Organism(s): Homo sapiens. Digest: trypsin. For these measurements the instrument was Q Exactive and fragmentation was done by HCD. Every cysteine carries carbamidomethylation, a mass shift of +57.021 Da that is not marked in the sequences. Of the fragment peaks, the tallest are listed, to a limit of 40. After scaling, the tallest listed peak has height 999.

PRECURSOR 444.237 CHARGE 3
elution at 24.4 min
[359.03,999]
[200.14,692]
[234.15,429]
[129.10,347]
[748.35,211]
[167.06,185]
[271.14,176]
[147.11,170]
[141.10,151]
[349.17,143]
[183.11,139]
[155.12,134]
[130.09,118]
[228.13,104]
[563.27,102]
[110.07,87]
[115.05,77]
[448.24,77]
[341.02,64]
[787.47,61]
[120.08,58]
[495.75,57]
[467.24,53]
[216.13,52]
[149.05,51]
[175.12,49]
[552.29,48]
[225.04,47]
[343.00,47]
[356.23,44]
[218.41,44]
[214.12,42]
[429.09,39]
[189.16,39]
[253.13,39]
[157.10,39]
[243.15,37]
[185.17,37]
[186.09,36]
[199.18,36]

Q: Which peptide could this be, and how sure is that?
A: NILK[GG]GQDVDSK
Est. probability: 99%

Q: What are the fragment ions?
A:
200.14: a2
234.15: y2
129.10: y1-18
748.35: y7
147.11: y1
349.17: y3
130.09: y1-17
228.13: b2
563.27: y5
448.24: y4
495.75: y8^2
216.13: y2-18
552.29: y9^2
356.23: int(LK[GG])
186.09: int(GQ)

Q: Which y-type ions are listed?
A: y1, y2, y3, y4, y5, y7, y8 and y9.

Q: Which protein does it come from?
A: Sterile alpha motif domain-containing protein 9-like (SAMD9L, Q8IVG5), residues 907 to 917.

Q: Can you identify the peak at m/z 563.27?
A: It is y5 at m/z 563.27: the last 5 residues (DVDSK), charge 1+.